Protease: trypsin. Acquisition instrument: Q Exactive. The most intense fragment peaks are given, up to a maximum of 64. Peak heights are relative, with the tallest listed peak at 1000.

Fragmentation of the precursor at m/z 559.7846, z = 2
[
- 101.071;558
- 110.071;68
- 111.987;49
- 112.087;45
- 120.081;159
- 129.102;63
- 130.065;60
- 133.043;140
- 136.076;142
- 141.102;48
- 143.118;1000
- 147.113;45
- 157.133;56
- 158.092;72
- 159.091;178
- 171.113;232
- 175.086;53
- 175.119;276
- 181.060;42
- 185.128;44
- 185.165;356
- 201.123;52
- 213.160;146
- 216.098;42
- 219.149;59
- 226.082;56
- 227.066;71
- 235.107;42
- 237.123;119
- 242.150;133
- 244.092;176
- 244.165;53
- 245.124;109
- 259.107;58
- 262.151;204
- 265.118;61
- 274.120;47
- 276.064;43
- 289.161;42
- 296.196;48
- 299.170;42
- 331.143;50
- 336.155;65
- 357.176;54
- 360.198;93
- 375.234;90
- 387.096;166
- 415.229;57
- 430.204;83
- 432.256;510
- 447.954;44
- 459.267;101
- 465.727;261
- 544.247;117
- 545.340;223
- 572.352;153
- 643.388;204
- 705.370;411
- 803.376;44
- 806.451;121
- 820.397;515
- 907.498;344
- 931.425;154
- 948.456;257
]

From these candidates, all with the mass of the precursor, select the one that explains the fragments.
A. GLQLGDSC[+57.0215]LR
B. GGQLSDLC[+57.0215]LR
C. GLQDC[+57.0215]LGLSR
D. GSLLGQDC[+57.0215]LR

C. The number of matched b and y ions is 5 for A, 1 for B, 10 for C and 1 for D.

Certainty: 0.99
Explained peaks: a2 = 143.12; imm. Q = 101.07; y7 = 820.40; y4 = 432.26; y6 = 705.37; y1 = 175.12; y8-H2O^2+ = 465.73; y8 = 948.46; b2 = 171.11; y5 = 545.34; y2 = 262.15; QD internal = 244.09; y8-NH3 = 931.43; imm. C(cam) = 133.04; LQ internal = 242.15; y2-NH3 = 245.12; y3 = 375.23; y1-NH3 = 158.09; y4-NH3 = 415.23; LQD internal = 357.18; LS internal = 201.12; C[+57.0215]LG internal = 331.14; C[+57.0215]L internal = 274.12; imm. R-NH3 = 112.09; y7-NH3 = 803.38; DC[+57.0215] internal = 276.06; QD-CO internal = 216.10; b3 = 299.17